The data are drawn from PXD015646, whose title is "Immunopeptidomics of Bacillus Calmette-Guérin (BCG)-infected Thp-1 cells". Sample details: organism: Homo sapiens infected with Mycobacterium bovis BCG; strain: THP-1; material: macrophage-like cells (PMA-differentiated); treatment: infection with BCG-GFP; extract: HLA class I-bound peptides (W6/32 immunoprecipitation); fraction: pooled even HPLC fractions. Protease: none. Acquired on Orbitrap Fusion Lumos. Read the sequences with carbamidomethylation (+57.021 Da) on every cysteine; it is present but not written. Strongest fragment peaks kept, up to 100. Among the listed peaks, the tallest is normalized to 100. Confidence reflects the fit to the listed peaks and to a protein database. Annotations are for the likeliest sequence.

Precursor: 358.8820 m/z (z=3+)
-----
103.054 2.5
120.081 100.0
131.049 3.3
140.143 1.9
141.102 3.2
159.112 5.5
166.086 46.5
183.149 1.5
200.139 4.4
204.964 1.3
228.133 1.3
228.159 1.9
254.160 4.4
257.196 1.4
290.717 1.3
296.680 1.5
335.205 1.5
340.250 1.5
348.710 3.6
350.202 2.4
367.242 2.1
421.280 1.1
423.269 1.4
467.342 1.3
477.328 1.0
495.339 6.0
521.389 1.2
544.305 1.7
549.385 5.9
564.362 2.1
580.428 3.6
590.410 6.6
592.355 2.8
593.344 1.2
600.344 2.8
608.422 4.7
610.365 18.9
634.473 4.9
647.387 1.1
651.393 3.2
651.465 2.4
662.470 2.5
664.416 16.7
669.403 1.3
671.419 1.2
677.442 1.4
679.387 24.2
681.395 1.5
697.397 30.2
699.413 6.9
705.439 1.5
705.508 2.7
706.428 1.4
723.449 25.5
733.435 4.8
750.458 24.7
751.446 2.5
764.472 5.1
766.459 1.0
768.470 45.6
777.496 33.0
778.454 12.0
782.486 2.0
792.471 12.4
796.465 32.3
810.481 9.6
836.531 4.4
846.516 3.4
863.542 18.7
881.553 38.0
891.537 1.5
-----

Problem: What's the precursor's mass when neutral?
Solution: 1073.624 Da, i.e. (m/z − 1.00728) × 3.

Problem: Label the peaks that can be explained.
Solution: 120.081: immonium F, 166.086: y1, 697.397: int(PRKLDS), 723.449: b6, 610.365: int(PRKLD), 792.471: b7-H2O, 810.481: b7, 590.410: b5-H2O, 495.339: b4, 608.422: b5, 580.428: a5, 367.242: b3, 782.486: a7, 891.537: b8-H2O, 705.439: b6-H2O, 183.149: a2, 706.428: b6-NH3, 467.342: a4, 477.328: b4-H2O

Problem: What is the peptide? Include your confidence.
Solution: LPRKLDSVF
Probability: 99%

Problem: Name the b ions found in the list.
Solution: b3, b4, b5, b6 and b7.

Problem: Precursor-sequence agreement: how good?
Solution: Theoretical m/z = 358.8817, thus error = +0.8 ppm.